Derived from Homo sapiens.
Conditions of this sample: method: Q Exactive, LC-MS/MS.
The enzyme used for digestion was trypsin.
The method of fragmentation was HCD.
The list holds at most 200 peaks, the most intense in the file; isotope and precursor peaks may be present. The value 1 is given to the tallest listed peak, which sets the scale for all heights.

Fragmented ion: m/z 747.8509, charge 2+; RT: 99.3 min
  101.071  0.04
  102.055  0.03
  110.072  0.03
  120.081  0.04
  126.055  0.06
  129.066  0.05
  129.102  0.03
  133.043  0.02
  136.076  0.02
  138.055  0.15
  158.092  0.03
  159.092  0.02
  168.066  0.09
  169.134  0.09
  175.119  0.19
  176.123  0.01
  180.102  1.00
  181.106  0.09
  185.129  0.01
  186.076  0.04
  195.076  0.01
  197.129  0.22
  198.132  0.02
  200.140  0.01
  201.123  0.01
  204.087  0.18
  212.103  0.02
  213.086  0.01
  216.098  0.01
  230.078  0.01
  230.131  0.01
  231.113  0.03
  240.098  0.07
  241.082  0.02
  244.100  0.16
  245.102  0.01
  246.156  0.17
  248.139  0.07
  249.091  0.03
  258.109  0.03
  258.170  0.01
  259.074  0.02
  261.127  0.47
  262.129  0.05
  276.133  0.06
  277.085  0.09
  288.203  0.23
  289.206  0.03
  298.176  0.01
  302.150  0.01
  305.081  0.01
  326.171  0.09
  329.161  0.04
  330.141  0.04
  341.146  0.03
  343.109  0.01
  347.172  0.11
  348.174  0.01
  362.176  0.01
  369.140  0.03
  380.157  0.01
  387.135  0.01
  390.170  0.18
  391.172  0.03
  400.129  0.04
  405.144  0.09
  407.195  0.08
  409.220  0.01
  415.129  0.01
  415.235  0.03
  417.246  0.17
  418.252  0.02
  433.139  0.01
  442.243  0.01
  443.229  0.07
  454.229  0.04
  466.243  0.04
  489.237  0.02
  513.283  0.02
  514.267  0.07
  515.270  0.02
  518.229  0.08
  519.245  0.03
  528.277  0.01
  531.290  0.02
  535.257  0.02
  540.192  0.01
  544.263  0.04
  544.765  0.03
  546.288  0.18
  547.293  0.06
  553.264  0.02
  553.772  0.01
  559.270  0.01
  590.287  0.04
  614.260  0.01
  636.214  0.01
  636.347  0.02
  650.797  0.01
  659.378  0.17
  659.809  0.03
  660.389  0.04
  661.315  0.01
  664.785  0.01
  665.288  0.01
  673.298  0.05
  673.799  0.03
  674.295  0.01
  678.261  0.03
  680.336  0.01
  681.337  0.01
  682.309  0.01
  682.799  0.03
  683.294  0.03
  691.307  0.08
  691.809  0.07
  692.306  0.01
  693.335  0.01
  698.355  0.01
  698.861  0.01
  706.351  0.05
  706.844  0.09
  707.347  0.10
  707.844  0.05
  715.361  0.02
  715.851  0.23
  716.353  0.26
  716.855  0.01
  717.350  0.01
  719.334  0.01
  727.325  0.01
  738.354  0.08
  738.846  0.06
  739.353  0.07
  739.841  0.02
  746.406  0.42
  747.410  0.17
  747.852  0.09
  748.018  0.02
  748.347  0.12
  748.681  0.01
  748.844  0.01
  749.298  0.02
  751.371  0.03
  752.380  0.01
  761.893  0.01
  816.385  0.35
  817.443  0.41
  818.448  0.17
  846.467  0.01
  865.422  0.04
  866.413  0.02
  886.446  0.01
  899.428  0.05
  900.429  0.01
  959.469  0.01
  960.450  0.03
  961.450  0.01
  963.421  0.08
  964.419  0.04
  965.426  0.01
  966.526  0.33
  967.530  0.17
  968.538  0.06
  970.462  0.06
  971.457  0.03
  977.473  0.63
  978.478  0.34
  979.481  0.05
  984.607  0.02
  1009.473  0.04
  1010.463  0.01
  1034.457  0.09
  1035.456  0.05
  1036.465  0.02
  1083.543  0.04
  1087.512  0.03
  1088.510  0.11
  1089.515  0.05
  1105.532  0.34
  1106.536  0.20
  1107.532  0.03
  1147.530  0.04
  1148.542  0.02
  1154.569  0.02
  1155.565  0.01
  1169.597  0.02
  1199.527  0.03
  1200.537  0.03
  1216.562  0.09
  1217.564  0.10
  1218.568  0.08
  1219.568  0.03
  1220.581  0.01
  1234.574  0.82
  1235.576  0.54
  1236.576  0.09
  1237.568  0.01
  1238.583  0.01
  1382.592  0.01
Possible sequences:
1. LM[Oxidation]EQC[Carbamidomethyl]ASLEELR: 99%
Modified residues: oxidation on M2 and carbamidomethylation on C5; Formula: C60H103N17O23S2; Calculated mass: 1493.6854 Da; Precursor mass error: +1.2 ppm; Organism: Homo sapiens; Residues the ladder does not order: A6-S7
Ion assignments: imm. Q (101.071), imm. E (102.055), imm. C(cam) (133.043), y1-17 (158.092), y1 (175.119), y1 M+1 (176.123), b2-64 (197.129), b2-64 M+1 (198.132), internal SL (201.123), internal EQ-18 (240.098), internal M[Oxidation]E-28 (249.091), internal EQ (258.109), internal M[Oxidation]E-18 (259.074), b2 (261.127), b2 M+1 (262.129), internal M[Oxidation]E (277.085), y2 (288.203), y2 M+1 (289.206), b3-64 (326.171), a3 (362.176), internal M[Oxidation]EQ-18 (387.135), b3 (390.170), b3 M+1 (391.172), internal M[Oxidation]EQ (405.144), y3 (417.246), y3 M+1 (418.252), b4-64 (454.229), y8(2+) (489.237), b4 (518.229), y4-18 (528.277), y9-18(2+) (544.263), y9-18(2+) M+1 (544.765), y4 (546.288), y4 M+1 (547.293), y9(2+) (553.264), b5-64 (614.260), y5 (659.378), b5 (678.261), y11-18(2+) (682.309), y11-17(2+) (682.799), y11(2+) (691.307), y11(2+) M+1 (691.809), y11(2+) M+2 (692.306), p-64(2+) (715.851), p-64(2+) M+1 (716.353), p-64(2+) M+2 (716.855), p-64(2+) M+3 (717.350), p-18(2+) (738.846), p-18(2+) M+1 (739.353), p(2+) (747.852), p(2+) M+1 (748.347), p(2+) M+2 (748.844), y7 (817.443), y7 M+1 (818.448), y8-18 (959.469), y8-17 (960.450), y8-17 M+1 (961.450), y8 (977.473), y8 M+1 (978.478), y8 M+2 (979.481), y9-18 (1087.512), y9-17 (1088.510), y9-17 M+1 (1089.515), y9 (1105.532), y9 M+1 (1106.536), y9 M+2 (1107.532), y10-18 (1216.562), y10-18 M+1 (1217.564), y10-18 M+2 (1218.568), y10-18 M+3 (1219.568), y10 (1234.574), y10 M+1 (1235.576), y10 M+2 (1236.576), y10 M+3 (1237.568)
Further peaks fit a co-eluting peptide: QFALAM[Oxidation]PEATGDAR (2+), giving y2 (246.156), b2 (276.133), b3 (347.172), b5 (531.290), y6 (590.287), y7 (719.334), y8 (816.385), y9 (963.421), y10 (1034.457)